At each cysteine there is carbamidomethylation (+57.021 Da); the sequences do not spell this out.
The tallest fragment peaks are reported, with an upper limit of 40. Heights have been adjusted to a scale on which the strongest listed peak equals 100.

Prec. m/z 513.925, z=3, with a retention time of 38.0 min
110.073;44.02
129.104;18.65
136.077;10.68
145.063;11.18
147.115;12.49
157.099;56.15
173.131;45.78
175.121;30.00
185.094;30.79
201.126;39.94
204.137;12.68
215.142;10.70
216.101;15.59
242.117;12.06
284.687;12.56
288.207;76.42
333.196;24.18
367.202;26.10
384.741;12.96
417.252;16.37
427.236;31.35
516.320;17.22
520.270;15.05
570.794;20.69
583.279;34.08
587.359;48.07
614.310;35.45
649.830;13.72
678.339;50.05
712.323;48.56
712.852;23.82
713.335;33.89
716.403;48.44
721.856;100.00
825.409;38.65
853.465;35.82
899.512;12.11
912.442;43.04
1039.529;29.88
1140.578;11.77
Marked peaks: y1 175.121, y2 288.207, y3 417.252, y4 516.320, y5 587.359, y6 716.403, y7 853.465, y7²⁺ 427.236, y9 1039.529, y9²⁺ 520.270, y10 1140.578, y10²⁺ 570.794, y11²⁺ 614.310, y12²⁺ 649.830, y13²⁺ 678.339, y14²⁺ 721.856, b2 185.094, b3 242.117, y14-H2O²⁺ 712.852, a2 157.099, internal SG 145.063, internal SGA 216.101, imm H 110.073
Best hit: PSGASTGEHEAVELR
Confidence in the match: almost certain
Lower-ranked matches: none
Molecular formula: C63H102N20O25; Monoisotopic mass: 1538.7325 Da; Bonds covered: 13 of 14; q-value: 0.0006; Precursor neutral mass: 1538.753 Da; Peptide ends: one end was not made by the enzyme; Order taken from the database: G7-E8

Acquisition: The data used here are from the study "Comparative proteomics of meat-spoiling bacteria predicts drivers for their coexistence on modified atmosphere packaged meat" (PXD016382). Sample conditions: material: bacterial cells; medium: meat simulation medium; time: exponential growth phase. The digest was prepared with trypsin. Note that the data were acquired on Q Exactive HF-X with HCD fragmentation.